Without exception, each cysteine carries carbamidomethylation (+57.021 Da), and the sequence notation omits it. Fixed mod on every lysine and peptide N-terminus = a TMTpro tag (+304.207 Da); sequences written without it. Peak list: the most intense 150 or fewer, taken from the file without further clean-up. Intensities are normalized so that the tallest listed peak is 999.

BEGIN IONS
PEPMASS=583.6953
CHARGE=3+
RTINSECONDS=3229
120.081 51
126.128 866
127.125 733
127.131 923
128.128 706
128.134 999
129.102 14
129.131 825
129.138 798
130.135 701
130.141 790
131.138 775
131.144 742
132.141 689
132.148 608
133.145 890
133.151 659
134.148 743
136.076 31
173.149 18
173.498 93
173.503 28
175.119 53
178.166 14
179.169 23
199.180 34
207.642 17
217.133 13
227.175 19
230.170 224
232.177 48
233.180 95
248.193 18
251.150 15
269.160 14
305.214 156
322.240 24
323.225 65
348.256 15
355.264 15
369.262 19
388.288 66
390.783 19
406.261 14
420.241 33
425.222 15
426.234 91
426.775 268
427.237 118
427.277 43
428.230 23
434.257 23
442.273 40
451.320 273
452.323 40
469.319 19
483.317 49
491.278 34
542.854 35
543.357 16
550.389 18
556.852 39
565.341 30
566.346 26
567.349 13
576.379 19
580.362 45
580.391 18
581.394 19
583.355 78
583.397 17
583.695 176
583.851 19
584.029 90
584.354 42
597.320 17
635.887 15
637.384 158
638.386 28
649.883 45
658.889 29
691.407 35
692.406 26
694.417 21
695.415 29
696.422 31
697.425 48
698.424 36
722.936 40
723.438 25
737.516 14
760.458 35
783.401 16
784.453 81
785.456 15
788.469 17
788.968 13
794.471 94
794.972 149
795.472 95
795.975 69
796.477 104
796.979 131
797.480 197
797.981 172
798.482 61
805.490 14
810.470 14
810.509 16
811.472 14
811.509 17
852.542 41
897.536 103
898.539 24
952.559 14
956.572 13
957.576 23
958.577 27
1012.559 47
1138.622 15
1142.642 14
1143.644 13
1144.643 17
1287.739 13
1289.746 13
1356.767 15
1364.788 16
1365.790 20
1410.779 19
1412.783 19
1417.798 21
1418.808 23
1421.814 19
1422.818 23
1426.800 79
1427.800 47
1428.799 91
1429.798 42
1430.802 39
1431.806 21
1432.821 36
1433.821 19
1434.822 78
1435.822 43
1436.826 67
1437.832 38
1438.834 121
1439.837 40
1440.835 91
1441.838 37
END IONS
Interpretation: KDLFGEK
How sure: 99%
Modifications: only the fixed ones; Calculated mass: 1748.0654 Da; Intensity explained: 76%; Backbone bonds with an ion: 6 of 6; Observed mass: 1748.064 Da; Residues whose order the peaks leave open: none
Fragment assignments: y1 +K at 451.320, y2 +E at 580.362, y3 +G at 637.384, y4 +F at 784.453, y5 +L at 897.536, y6 +D at 1012.559, b1 +K at 737.516, b1++ at 369.262, b2 +D at 852.542, b2++ at 426.775, b3++ +L at 483.317, b4++ +F at 556.852, b6++ +GE at 649.883, prec+++ at 583.695, imm F at 120.081, whole tag at 305.214, reporter at 126.128, reporter at 127.125, reporter at 127.131, reporter at 128.128, reporter at 128.134, reporter at 129.131, reporter at 129.138, reporter at 130.135, reporter at 130.141, reporter at 131.138, reporter at 131.144, reporter at 132.141, reporter at 132.148, reporter at 133.145, reporter at 133.151, reporter at 134.148, b2++ 13C at 427.277, y1 13C at 452.323, prec+++ 13C at 584.029, y3 13C at 638.386, y4 13C at 785.456, y5 13C at 898.539

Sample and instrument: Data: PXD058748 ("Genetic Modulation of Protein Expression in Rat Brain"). The sample comes from Rattus norvegicus. Sample details: material: whole brain. Digestion: trypsin. MS2 spectra: HCD, acquired on Orbitrap Fusion.